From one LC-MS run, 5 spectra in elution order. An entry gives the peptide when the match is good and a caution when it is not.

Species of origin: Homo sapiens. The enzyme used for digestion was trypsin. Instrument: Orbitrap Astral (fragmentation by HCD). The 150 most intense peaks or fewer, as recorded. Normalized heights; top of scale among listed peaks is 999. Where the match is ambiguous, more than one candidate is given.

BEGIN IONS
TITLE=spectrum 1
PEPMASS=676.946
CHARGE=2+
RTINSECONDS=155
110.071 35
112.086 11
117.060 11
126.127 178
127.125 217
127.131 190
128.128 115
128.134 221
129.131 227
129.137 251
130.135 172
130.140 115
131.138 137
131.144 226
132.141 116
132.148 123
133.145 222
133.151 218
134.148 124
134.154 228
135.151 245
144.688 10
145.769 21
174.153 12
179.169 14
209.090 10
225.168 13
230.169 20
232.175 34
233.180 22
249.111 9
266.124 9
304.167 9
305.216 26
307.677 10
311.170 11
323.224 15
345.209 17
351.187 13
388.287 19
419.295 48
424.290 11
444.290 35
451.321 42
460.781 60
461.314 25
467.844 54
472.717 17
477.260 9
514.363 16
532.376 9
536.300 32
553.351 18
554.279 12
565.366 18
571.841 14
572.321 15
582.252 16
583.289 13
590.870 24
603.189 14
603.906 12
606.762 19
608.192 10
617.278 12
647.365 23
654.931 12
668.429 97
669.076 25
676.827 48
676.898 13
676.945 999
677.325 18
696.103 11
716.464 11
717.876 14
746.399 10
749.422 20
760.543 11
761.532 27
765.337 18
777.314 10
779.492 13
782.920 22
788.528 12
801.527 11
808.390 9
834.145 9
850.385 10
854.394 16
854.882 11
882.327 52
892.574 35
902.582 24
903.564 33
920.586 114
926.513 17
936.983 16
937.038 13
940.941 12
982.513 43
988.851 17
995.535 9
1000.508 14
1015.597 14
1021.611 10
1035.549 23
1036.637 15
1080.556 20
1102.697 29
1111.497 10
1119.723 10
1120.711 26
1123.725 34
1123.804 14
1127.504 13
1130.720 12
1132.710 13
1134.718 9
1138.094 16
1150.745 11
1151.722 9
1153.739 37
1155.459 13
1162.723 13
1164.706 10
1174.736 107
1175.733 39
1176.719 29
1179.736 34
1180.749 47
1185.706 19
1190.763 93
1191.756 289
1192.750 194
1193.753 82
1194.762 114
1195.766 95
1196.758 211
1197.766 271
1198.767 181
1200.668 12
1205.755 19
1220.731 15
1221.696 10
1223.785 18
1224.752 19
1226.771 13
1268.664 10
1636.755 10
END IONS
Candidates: {"[+304.2071]-RLGIGTK[+304.2071]": "less likely, 35%"}
Identified fragments: 112.086 = immonium R-NH3, 126.127 = reporter ion, 127.125 = reporter ion, 127.131 = reporter ion, 128.128 = reporter ion, 128.134 = reporter ion, 129.131 = reporter ion, 129.137 = reporter ion, 130.135 = reporter ion, 130.140 = reporter ion, 131.138 = reporter ion, 131.144 = reporter ion, 132.141 = reporter ion, 132.148 = reporter ion, 133.145 = reporter ion, 133.151 = reporter ion, 134.148 = reporter ion, 134.154 = reporter ion, 135.151 = reporter ion, 305.216 = tag ion, 451.321 = y1, 461.314 = b1, 668.429 = p-NH3^2, 676.945 = p^2, 779.492 = y5, 801.527 = b5, 892.574 = y6, 902.582 = b6

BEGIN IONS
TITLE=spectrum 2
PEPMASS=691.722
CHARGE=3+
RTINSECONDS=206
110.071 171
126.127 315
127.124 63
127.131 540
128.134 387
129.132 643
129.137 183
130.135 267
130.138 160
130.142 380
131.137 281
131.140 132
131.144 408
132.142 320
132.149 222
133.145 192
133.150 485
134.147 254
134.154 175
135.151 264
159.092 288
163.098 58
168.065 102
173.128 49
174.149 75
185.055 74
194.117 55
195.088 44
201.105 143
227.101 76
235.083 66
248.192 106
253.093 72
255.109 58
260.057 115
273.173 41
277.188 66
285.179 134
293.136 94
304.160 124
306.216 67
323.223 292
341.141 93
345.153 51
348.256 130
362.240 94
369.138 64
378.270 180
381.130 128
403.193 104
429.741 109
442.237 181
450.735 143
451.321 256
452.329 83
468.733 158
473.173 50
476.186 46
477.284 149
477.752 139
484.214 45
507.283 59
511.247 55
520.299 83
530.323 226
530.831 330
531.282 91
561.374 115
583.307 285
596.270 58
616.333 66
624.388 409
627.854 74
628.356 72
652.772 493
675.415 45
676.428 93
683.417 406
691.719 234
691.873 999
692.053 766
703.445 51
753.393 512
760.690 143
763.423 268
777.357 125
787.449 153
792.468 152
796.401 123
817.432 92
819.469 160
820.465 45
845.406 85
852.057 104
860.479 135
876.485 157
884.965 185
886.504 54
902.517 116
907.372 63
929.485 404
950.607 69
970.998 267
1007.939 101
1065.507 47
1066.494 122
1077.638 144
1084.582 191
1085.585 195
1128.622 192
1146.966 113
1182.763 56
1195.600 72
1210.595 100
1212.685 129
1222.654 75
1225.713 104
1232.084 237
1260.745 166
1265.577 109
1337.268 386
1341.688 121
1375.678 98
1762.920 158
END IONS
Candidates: {"[+304.2071]-ANHWSAIIGGSHSK[+304.2071]": "less likely, 30%"}
Identified fragments: 110.071 = immonium H, 126.127 = reporter ion, 127.124 = reporter ion, 127.131 = reporter ion, 128.134 = reporter ion, 129.132 = reporter ion, 129.137 = reporter ion, 130.135 = reporter ion, 130.138 = reporter ion, 130.142 = reporter ion, 131.137 = reporter ion, 131.140 = reporter ion, 131.144 = reporter ion, 132.142 = reporter ion, 132.149 = reporter ion, 133.145 = reporter ion, 133.150 = reporter ion, 134.147 = reporter ion, 134.154 = reporter ion, 135.151 = reporter ion, 159.092 = immonium W, 348.256 = a1, 429.741 = y6-H2O^2, 450.735 = b5^2, 451.321 = y1, 452.329 = y1 13C, 477.752 = b6-NH3^2, 627.854 = b9^2, 628.356 = b9^2 13C, 675.415 = y3, 691.719 = p^3, 796.401 = b4-NH3, 819.469 = y5, 820.465 = y5 13C, 876.485 = y6, 1084.582 = b7, 1085.585 = b7 13C, 1260.745 = y10

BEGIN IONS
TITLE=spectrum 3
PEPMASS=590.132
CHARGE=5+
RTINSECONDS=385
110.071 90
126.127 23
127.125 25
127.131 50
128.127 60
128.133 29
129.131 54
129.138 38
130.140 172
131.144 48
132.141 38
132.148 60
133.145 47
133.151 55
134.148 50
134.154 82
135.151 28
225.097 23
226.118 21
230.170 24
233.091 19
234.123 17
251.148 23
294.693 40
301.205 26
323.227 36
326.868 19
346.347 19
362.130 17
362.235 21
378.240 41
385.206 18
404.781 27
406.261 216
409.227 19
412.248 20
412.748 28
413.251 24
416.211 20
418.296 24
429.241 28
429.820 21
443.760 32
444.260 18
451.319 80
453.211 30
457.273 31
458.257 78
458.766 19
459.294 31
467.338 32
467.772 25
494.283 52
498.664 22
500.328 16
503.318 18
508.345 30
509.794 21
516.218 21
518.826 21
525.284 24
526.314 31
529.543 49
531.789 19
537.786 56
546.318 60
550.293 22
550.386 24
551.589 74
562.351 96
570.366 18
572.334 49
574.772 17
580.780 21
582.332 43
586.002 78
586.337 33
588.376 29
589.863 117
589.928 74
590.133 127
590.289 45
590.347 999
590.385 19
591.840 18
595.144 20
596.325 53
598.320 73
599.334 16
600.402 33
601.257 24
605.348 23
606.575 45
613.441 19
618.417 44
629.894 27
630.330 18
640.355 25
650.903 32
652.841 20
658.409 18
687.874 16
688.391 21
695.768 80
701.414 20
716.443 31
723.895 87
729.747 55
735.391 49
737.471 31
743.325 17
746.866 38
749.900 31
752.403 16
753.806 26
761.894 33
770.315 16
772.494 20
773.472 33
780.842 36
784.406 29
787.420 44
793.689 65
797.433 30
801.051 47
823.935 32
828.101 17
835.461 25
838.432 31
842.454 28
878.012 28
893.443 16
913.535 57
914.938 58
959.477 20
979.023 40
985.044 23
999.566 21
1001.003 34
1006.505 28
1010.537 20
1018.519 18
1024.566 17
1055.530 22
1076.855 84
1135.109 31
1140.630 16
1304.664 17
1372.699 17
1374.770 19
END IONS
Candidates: unknown

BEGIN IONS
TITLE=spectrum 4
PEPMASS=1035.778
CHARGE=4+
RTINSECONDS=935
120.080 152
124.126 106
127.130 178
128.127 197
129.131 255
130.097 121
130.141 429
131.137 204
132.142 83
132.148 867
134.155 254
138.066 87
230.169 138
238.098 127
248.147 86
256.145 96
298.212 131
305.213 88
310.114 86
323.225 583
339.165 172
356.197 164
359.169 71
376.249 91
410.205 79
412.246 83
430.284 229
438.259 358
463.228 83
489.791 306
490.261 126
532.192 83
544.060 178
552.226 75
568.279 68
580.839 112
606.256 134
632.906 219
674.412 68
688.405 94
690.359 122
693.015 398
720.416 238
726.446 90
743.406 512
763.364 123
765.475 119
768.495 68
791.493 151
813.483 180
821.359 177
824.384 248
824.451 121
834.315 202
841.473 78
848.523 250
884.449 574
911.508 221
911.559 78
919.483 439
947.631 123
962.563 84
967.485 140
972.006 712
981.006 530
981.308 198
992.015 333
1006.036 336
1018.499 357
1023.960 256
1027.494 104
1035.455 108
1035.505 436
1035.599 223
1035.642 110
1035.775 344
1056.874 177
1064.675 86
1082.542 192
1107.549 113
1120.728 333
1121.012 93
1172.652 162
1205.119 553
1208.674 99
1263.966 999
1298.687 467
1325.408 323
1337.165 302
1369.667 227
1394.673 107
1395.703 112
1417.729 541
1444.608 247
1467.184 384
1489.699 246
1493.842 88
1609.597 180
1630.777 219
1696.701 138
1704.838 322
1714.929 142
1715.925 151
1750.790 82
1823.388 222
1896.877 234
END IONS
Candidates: no reliable match

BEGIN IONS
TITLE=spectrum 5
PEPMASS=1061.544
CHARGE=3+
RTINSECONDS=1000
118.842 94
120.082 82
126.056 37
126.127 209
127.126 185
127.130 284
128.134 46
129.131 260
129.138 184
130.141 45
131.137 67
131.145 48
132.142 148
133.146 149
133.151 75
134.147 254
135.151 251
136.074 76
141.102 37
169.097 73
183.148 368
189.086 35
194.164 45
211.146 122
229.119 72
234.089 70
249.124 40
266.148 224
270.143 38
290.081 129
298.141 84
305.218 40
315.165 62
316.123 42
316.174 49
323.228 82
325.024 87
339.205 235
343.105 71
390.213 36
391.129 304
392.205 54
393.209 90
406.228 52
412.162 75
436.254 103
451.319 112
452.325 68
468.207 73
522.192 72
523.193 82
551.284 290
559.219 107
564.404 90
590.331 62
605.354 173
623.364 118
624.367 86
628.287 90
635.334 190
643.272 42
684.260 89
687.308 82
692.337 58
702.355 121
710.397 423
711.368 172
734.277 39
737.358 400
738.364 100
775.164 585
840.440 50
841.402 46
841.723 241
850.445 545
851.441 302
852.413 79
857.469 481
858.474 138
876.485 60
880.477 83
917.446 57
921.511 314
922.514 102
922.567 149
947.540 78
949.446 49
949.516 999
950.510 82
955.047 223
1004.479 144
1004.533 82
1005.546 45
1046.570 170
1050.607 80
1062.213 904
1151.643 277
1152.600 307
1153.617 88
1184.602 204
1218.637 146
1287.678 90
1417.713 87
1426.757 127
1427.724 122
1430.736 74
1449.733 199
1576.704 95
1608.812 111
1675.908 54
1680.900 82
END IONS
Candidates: {"[+304.2071]-MDWLVPATC[+57.0215]EPIQSVFFFSGDK[+304.2071]": "almost certain, 99%"}
Calculated mass: 3181.6114 Da
Identified fragments: 120.082 = immonium F, 126.127 = reporter ion, 127.126 = reporter ion, 127.130 = reporter ion, 128.134 = reporter ion, 129.131 = reporter ion, 129.138 = reporter ion, 130.141 = reporter ion, 131.137 = reporter ion, 131.145 = reporter ion, 132.142 = reporter ion, 133.146 = reporter ion, 133.151 = reporter ion, 134.147 = reporter ion, 135.151 = reporter ion, 270.143 = int PAT, 315.165 = int QSV, 339.205 = int PIQ, 391.129 = int TC[+57.0215]E, 436.254 = b1, 451.319 = y1, 452.325 = y1 13C, 551.284 = b2, 559.219 = int PATC[+57.0215]E, 605.354 = y3-H2O, 623.364 = y3, 624.367 = y3 13C, 710.397 = y4, 737.358 = b3, 738.364 = b3 13C, 840.440 = y5-NH3, 850.445 = b4, 857.469 = y5, 858.474 = y5 13C, 949.516 = b5, 1004.533 = y6, 1046.570 = b6, 1218.637 = b8, 1675.908 = y12